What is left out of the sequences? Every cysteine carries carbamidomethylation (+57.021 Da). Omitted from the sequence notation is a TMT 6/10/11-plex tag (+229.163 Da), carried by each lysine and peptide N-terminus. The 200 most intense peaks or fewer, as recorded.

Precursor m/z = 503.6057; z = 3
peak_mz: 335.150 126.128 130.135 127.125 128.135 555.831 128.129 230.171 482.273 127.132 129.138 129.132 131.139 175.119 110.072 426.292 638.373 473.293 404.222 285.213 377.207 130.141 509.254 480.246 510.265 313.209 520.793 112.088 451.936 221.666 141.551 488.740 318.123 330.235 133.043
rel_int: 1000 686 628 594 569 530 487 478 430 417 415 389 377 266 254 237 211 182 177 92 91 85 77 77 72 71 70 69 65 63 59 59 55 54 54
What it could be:
1. M[Oxidation]LPDKDCR, very strong, 99%
Calculated monoisotopic mass: 1507.7893 Da
Share of listed intensity explained: 82%
Cleavages seen: 5 of 7
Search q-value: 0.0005
From protein: Cofilin-1 (Cfl1, P18760)
Residues: 74-81
Species: Mus musculus
Precursor neutral mass: 1507.795 Da
Peak annotations:
175.119 y1 +R
335.150 y2 +C
404.222 y4^2 +KD
510.265 y6^2 +PD
377.207 b1 +M[Oxidation]
318.123 y2-NH3
426.292 b2-CH4SO
638.373 b4-CH4SO
482.273 precursor-CH4SO^3
112.088 immonium R-NH3
133.043 immonium C(cam)
230.171 intact tag
126.128 tag reporter
127.125 tag reporter
127.132 tag reporter
128.129 tag reporter
128.135 tag reporter
129.132 tag reporter
129.138 tag reporter
130.135 tag reporter
130.141 tag reporter
131.139 tag reporter

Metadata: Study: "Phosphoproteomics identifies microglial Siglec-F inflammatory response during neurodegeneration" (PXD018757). The origin of the sample is Mus musculus. The sample: method: TMT labelled, phosphopeptide enrichment, LC-MS/MS. Proteins were proteolysed with trypsin. The technique used to fragment the peptides was HCD.